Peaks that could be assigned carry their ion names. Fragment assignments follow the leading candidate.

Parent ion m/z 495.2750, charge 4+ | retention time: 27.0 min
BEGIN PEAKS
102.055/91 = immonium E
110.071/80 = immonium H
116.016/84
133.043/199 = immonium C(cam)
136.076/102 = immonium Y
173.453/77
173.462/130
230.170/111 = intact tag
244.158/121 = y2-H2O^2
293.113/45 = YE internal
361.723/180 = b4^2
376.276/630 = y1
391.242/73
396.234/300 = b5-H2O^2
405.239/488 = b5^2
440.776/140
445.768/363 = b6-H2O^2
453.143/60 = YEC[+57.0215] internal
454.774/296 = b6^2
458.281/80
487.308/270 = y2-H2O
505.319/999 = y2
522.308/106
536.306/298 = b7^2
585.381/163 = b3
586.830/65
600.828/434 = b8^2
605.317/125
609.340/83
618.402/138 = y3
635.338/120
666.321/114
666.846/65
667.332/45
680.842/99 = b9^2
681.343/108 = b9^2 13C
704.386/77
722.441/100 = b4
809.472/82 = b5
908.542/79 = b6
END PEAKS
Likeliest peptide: [+229.1629]-EILHSVYEC[+57.0215]IEK[+229.1629]
Match confidence: near certain
Modifications: a TMT 6/10/11-plex tag on the N-terminus, carbamidomethylation on C9 and a TMT 6/10/11-plex tag on K12; Calculated monoisotopic mass: 1977.0647 Da; Share of listed intensity explained: 81%; Cleavages seen: 9 of 11; Observed mass: 1977.071 Da

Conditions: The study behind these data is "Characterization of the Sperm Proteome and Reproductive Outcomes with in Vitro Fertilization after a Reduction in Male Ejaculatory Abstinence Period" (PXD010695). Organism of origin: Homo sapiens. Protein digestion was performed with trypsin. Run on Orbitrap Fusion, fragmented with HCD.